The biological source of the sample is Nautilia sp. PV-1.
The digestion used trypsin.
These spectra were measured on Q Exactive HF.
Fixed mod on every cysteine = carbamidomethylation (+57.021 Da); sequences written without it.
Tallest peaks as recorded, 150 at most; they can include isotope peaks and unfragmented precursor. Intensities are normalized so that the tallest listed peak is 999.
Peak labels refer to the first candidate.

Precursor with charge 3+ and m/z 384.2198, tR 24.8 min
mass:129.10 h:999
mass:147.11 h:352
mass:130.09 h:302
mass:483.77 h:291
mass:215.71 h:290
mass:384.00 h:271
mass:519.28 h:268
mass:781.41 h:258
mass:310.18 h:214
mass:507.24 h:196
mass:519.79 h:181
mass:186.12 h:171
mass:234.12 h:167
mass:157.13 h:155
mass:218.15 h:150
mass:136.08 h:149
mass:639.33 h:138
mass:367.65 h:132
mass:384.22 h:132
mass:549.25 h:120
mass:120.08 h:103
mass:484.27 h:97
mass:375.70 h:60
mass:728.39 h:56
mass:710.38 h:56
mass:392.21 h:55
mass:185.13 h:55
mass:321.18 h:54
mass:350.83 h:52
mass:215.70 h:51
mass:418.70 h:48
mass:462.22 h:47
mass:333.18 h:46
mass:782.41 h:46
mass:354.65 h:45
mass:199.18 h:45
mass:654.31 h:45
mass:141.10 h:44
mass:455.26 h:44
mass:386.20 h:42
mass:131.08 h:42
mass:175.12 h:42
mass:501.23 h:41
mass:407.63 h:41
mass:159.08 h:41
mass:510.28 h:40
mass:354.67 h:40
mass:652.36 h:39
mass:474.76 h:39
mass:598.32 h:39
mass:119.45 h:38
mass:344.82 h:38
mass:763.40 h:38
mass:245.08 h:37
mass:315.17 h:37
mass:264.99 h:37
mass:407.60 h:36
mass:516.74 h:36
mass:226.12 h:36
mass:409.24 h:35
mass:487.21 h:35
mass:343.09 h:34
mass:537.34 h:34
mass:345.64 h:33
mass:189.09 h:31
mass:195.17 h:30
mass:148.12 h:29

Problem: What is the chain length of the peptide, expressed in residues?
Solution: 10 amino acid residues.

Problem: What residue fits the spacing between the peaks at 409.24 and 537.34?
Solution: The gap equals 128.10 and corresponds to lysine (K), which has a residue mass of 128.09.

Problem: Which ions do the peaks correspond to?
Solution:
m/z 147.11: y(1)
m/z 310.18: y(2)
m/z 409.24: y(3)
m/z 537.34: y(4)
m/z 652.36: y(5)
m/z 781.41: y(6)
m/z 455.26: y(7)++
m/z 483.77: y(8)++
m/z 519.28: y(9)++
m/z 185.13: b(2)
m/z 129.10: y(1)-H2O
m/z 130.09: y(1)-NH3
m/z 392.21: y(3)-NH3
m/z 763.40: y(6)-H2O
m/z 474.76: y(8)-H2O++
m/z 510.28: y(9)-H2O++
m/z 157.13: a(2)
m/z 384.22: precursor+++
m/z 315.17: int. GKE
m/z 386.20: int. AGKE
m/z 136.08: immonium Y
m/z 148.12: y(1) 13C
m/z 484.27: y(8)++ 13C
m/z 519.79: y(9)++ 13C
m/z 782.41: y(6) 13C

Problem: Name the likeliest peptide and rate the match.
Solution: LAGKEDKVYK - 99%

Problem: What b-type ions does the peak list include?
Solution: b2.

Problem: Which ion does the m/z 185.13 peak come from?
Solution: At m/z 185.13 the ion is b(2), which denotes the first 2 residues (LA), charge 1+.

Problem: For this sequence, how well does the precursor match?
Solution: Calculated m/z 384.2204 implies an error of -1.6 ppm.

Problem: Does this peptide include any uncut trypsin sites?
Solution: 2 altogether: after K4 and K7.